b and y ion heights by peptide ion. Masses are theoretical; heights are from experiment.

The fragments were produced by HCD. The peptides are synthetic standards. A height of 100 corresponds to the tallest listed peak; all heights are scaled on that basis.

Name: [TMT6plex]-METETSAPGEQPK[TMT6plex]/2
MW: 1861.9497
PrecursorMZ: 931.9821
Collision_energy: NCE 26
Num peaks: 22
361.211 14 b1
376.276 5 y1
473.328 88 y2
490.253 22 b2
591.301 9 b3
601.387 24 y3
720.344 22 b4
787.451 4 y5
821.391 17 b5
884.504 100 y6
908.423 25 b6
955.541 18 y7
979.460 81 b7
1042.573 13 y8
1076.513 2 b8
1133.535 2 b9
1143.621 14 y9
1262.577 22 b10
1272.663 6 y10
1373.711 10 y11
1390.636 31 b11
1502.754 6 y12

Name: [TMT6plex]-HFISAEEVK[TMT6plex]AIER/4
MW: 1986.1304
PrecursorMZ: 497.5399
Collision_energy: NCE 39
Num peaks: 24
175.119 19 y1
184.118 6 b1 2+
257.652 9 b2 2+
304.162 3 y2
314.194 3 b3 2+
357.710 9 b4 2+
367.229 100 b1
393.229 2 b5 2+
401.570 1 y8 3+
417.246 4 y3
423.274 10 y5 2+
457.750 1 b6 2+
472.808 15 y6 2+
488.283 6 y4
514.298 62 b2
537.329 23 y7 2+
601.851 28 y8 2+
627.382 5 b3
637.369 22 y9 2+
680.885 76 y10 2+
714.414 3 b4
737.427 4 y11 2+
785.451 2 b5
845.541 1 y5

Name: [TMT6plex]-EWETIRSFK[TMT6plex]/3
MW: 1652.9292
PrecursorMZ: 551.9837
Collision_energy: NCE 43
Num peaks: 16
359.213 83 b1
376.276 82 y1
383.742 5 y4 2+
440.284 8 y5 2+
490.808 27 y6 2+
522.787 15 b6 2+
523.344 39 y2
545.292 61 b2
555.329 7 y7 2+
566.303 6 b7 2+
610.376 97 y3
639.838 8 b8 2+
648.369 34 y8 2+
674.335 100 b3
775.382 66 b4
888.466 13 b5

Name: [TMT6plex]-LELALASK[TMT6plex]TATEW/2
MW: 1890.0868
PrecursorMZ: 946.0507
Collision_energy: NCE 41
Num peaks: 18
205.097 3 y1
343.254 48 b1
472.297 100 b2
585.381 50 b3
642.918 10 b8 2+
656.418 65 b4
693.442 9 b9 2+
728.961 7 b10 2+
769.502 32 b5
779.484 5 b11 2+
840.539 19 b6
844.006 3 b12 2+
927.571 7 b7
964.530 4 y6
1051.562 6 y7
1122.599 5 y8
1235.683 3 y9
1306.720 2 y10

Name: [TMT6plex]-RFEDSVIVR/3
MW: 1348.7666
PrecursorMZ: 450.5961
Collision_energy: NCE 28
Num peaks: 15
175.119 32 y1
193.639 3 b1 2+
274.187 6 y2
331.695 13 b3 2+
387.271 26 y3
389.208 100 b4 2+
432.724 10 b5 2+
482.258 32 b6 2+
482.759 13 y8 2+
486.340 10 y4
538.801 55 b7 2+
573.372 48 y5
588.335 23 b8 2+
688.399 10 y6
963.510 3 b6

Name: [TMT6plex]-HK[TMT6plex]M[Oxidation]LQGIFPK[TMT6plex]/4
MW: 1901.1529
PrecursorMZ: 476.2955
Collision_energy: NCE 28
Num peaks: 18
237.168 41 y2 2+
291.179 4 b3 3+
310.702 10 y3 2+
328.874 2 b4 3+
362.747 2 b2 2+
371.560 12 b5 3+
376.276 23 y1
390.567 36 b6 3+
428.262 3 b7 3+
436.265 6 b3 2+
473.328 100 y2
492.807 7 b4 2+
556.836 13 b5 2+
585.347 63 b6 2+
620.397 15 y3
641.889 54 b7 2+
715.423 9 b8 2+
790.502 1 y5